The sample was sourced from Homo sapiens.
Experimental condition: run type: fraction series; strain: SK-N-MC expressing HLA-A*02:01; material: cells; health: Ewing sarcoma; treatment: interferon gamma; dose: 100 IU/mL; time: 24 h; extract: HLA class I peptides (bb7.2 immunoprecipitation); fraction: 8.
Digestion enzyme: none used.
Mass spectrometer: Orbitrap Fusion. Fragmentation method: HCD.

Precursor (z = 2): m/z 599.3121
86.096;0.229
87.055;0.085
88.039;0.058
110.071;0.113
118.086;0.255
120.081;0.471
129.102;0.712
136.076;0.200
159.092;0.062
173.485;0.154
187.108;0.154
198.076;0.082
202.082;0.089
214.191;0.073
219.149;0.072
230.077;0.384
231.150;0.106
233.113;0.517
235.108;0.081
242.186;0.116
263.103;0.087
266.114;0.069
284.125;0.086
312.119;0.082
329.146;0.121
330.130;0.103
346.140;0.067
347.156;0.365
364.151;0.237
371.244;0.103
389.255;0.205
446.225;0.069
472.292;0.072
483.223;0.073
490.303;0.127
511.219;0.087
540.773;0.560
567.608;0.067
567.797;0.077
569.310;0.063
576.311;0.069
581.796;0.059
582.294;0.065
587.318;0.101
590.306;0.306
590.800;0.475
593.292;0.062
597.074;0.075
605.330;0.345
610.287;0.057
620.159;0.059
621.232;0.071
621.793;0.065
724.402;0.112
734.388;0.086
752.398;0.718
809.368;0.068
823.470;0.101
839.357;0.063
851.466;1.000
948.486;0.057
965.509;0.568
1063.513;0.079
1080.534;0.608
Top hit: KLFTDFVNDV
P(correct): 99%
Close rivals: n/a
Theoretical neutral mass: 1196.6077 Da
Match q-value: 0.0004
Source protein: Cell cycle progression protein 1 (CCPG1, Q9ULG6)
Location: 695-704
Protein's organism: Homo sapiens
Stretches of unproven order: K1-L2
Assigned peaks: imm. L/I 86.096, imm. N 87.055, imm. D 88.039, y1 118.086, imm. F 120.081, int(ND-CO) 202.082, a2 214.191, int(ND) 230.077, y2 233.113, int(DF-CO) 235.108, b2 242.186, int(DF) 263.103, y3-H2O 329.146, y3-NH3 330.130, int(FTD-H2O) 346.140, y3 347.156, int(FTD) 364.151, b3-H2O 371.244, b3 389.255, y4 446.225, b4-H2O 472.292, b4 490.303, int(FTDF) 511.219, b9++ 540.773, b5-H2O 587.318, precursor-H2O++ 590.306, precursor-NH3++ 590.800, y5 593.292, b5 605.330, a6 724.402, b6-H2O 734.388, b6 752.398, y7 809.368, a7 823.470, b7 851.466, b8-NH3 948.486, b8 965.509, b9-NH3 1063.513, b9 1080.534